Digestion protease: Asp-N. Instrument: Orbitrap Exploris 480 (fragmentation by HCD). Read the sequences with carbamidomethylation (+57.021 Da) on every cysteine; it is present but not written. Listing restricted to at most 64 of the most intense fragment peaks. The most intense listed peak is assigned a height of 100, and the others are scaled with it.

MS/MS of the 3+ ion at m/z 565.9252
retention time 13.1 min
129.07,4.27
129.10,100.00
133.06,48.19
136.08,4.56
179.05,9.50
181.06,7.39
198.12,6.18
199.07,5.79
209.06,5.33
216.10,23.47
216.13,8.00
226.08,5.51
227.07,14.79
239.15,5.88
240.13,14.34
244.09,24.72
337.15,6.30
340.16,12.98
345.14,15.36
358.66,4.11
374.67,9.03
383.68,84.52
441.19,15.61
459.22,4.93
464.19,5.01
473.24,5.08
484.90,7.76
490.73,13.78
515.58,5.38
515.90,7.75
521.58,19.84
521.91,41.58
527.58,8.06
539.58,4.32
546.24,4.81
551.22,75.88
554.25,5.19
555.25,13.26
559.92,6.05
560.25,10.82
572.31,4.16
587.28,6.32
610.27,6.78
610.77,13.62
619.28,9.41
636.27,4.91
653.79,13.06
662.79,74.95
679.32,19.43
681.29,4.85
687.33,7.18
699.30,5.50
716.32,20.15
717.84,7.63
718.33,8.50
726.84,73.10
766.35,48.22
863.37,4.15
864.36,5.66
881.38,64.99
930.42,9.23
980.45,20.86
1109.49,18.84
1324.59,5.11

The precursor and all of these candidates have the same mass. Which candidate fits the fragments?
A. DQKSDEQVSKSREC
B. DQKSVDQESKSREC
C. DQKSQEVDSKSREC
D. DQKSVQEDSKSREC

Answer: C, DQKSQEVDSKSREC. The number of matched b and y ions is 14 for A, 14 for B, 23 for C and 16 for D.

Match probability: 99%
Fragment ions: {"y1": 179.05, "KS-H2O internal": 198.12, "a2": 216.10, "KS internal": 216.13, "b2-H2O": 226.08, "b2-NH3": 227.07, "b2": 244.09, "y5 2+": 340.16, "SQE internal": 345.14, "b6 2+": 358.66, "y6-H2O 2+": 374.67, "y6 2+": 383.68, "y7 2+": 441.19, "b4": 459.22, "y3": 464.19, "KSQE internal": 473.24, "y12 3+": 484.90, "y8 2+": 490.73, "y13 3+": 527.58, "y9-H2O 2+": 546.24, "y4": 551.22, "y9 2+": 555.25, "parent-H2O 3+": 559.92, "parent-NH3 3+": 560.25, "b5": 587.28, "y10-H2O 2+": 610.27, "y10-NH3 2+": 610.77, "y10 2+": 619.28, "y11-H2O 2+": 653.79, "y11 2+": 662.79, "y5": 679.32, "b6-NH3": 699.30, "b6": 716.32, "y12-H2O 2+": 717.84, "y12-NH3 2+": 718.33, "y12 2+": 726.84, "y6": 766.35, "y7-H2O": 863.37, "y7": 881.38, "b8": 930.42, "y8": 980.45, "y9": 1109.49, "y11": 1324.59}